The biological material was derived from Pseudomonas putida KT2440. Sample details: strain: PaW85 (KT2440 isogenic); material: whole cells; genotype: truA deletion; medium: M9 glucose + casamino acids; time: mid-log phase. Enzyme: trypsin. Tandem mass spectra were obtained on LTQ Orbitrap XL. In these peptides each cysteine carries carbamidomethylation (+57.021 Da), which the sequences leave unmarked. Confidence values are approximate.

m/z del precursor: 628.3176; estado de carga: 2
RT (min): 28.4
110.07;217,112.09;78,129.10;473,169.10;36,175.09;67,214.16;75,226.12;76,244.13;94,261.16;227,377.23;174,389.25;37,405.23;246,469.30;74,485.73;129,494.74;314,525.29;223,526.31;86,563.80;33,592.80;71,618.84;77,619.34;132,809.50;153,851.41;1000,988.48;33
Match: APVHPNDHVNR (prob. 0.99)
Elemental formula: C53H82N20O16 | Theoretical neutral mass: 1254.6218 Da | Intensity explained: 61% | Backbone bonds with an ion: 5 of 10 | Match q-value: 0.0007 | Protein match: Fumarate hydratase class II (fumC, Q88M20) | Protein positions: 124-134 | Protein's organism: Pseudomonas putida | Neutral mass: 1254.621 Da
Assignments: imm(H) = 110.07 | imm(R-NH3) = 112.09 | b2 = 169.10 | a4 = 377.23 | b4 = 405.23 | y8-H2O^2 = 485.73 | y8^2 = 494.74 | y4 = 525.29 | y10^2 = 592.80 | y7 = 851.41 | y8 = 988.48